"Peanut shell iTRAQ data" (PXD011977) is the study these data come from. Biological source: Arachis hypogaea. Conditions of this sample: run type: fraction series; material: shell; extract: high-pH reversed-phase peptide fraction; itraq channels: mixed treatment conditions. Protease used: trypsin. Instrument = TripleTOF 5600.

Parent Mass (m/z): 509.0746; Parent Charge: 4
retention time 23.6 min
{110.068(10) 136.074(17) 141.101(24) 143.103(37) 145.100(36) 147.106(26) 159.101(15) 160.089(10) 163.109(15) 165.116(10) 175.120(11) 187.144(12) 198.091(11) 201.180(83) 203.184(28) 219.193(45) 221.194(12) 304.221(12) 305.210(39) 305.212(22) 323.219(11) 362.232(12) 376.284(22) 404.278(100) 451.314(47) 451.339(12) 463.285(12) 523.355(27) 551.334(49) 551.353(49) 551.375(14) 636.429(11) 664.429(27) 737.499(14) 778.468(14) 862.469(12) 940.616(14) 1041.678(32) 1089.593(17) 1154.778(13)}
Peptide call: [iTRAQ8plex]-VFLNTITGK[iTRAQ8plex]K[iTRAQ8plex]
P(correct): 99%
Also possible: none
Mods: an iTRAQ 8-plex tag on the N-terminus, an iTRAQ 8-plex tag on K9 and an iTRAQ 8-plex tag on K10; Calculated monoisotopic mass: 2032.2813 Da; Precursor mass error: -5.9 ppm; Matched intensity: 39%; Bond coverage: 7 of 9; Precursor neutral mass: 2032.269 Da; Order not shown by the fragments: T7-K9
Identified fragments:
- intact tag, 305.210
- a(1), 376.284
- b(1), 404.278
- y(1), 451.314
- a(2), 523.355
- b(2), 551.353
- a(3), 636.429
- b(3), 664.429
- b(4), 778.468
- y(4), 1041.678
- y(5), 1154.778